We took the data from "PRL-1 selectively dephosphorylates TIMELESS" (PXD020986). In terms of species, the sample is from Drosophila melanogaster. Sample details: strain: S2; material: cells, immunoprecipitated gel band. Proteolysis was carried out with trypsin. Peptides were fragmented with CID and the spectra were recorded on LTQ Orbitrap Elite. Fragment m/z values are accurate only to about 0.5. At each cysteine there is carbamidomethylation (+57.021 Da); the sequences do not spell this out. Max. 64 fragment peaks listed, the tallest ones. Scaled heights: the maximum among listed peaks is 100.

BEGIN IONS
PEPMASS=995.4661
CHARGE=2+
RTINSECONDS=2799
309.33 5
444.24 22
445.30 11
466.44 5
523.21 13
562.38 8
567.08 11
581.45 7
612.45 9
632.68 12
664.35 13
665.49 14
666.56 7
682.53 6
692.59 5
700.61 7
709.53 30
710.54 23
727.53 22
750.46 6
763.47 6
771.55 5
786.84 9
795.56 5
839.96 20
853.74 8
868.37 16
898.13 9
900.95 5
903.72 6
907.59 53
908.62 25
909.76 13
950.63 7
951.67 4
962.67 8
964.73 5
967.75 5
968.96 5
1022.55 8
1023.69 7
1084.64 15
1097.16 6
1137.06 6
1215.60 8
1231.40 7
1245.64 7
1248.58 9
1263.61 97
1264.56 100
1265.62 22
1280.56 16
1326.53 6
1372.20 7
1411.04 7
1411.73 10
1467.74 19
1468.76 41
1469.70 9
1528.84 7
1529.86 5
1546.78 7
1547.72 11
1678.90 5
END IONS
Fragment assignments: y4 at 444.24, b6 at 523.21, b7-H2O at 562.38, y12-H2O^2 at 567.08, y13^2 at 632.68, y6 at 664.35, b8-H2O at 709.53, b8 at 727.53, y7 at 763.47, y18^2 at 868.37, y9 at 907.59, y9 13C at 908.62, b11-H2O at 950.63, b11-H2O 13C at 951.67, y10 at 1022.55, y10 13C at 1023.69, y13-H2O at 1245.64, y13 at 1263.61, b15 at 1326.53, y15 at 1467.74, b17-H2O at 1528.84, b17-H2O 13C at 1529.86, b17 at 1546.78
Best match: GPTGPIGFP(ox)GADGSVGYPGDR
Confidence: 85%
PTMs: oxidation on P9
Mass error: -2.6 ppm
Matched intensity: 46%
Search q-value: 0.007